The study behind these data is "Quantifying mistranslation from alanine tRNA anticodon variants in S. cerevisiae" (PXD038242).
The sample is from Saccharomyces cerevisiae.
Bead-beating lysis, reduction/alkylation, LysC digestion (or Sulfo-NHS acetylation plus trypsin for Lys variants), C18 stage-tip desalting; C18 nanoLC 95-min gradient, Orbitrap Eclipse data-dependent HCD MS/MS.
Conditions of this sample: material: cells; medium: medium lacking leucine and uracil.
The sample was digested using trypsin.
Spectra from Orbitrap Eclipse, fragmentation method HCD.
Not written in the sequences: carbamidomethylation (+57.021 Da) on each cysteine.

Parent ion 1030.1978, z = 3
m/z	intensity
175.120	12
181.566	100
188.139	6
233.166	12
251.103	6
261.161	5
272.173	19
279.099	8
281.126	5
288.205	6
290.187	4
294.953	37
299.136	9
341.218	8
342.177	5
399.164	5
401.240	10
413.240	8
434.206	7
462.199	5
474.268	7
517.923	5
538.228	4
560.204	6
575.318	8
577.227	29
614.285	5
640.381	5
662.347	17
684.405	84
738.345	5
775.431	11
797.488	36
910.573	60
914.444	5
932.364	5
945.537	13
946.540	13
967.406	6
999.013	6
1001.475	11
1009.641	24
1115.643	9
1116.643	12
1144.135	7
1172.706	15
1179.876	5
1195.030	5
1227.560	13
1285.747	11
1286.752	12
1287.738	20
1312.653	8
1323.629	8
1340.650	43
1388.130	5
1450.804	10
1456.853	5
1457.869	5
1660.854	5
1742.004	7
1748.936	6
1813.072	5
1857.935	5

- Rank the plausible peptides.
  FLENVSSHSPELPSNYDYVLLPITTPR
Match confidence: confident

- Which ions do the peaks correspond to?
  y1 (175.120), a2 (233.166), internal YD-CO (251.103), b2 (261.161), y2 (272.173), internal YD (279.099), internal PSN-H2O (281.126), internal PSN (299.136), internal SSHS (399.164), internal PITT (413.240), internal PSNY (462.199), y4 (474.268), internal PSNYD (577.227), b11++ (614.285), y6 (684.405), y7 (797.488), y8 (910.573), b8 (914.444), b9 (1001.475), y9 (1009.641), y10 (1172.706), b11 (1227.560), y11 (1287.738), a12 (1312.653), b12-NH3 (1323.629), b12 (1340.650), y12 (1450.804), y15 (1748.936)

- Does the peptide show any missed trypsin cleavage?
  None.

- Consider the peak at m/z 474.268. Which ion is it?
  m/z 474.268 represents y4, namely the last 4 residues (TTPR), charge 1+.